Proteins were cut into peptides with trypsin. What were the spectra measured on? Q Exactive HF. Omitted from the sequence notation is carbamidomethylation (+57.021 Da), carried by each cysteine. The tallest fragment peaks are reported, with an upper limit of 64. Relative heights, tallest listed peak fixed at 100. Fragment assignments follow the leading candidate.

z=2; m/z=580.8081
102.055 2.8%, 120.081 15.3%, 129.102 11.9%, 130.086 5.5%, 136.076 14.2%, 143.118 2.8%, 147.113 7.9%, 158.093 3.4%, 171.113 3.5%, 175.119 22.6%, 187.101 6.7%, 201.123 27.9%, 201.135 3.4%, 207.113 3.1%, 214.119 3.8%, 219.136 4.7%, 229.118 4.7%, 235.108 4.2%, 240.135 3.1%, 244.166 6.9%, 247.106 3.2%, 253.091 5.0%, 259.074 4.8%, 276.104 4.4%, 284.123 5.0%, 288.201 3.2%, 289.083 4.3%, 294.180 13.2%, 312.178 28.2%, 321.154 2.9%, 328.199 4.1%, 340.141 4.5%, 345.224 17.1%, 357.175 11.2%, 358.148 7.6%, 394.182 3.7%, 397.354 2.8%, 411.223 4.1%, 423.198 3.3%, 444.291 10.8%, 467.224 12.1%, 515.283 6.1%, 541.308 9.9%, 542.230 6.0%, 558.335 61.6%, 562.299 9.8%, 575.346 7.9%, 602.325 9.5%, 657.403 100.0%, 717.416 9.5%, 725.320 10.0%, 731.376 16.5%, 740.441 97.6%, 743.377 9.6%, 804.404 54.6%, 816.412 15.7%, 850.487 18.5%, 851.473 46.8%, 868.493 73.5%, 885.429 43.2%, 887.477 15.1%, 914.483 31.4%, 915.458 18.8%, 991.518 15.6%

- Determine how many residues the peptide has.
  Its length is 10 residues.

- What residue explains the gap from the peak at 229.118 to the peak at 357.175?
  The peaks are 128.057 apart, matching glutamine (Q) with residue mass 128.059.

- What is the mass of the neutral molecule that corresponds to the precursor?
  1159.602 Da, from (m/z − 1.00728) × 2.

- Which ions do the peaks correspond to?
  y1: 175.119
y2: 288.201
y3: 345.224
y4: 444.291
y5: 558.335
y6: 657.403
b2: 229.118
b3: 357.175
y1-NH3: 158.093
y3-NH3: 328.199
y5-NH3: 541.308
y7-CH4SO: 740.441
y8-CH4SO: 868.493
y8-NH3: 915.458
a2: 201.123

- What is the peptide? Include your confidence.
    DLQM[+15.9949]VNVGLR (confidence 99%)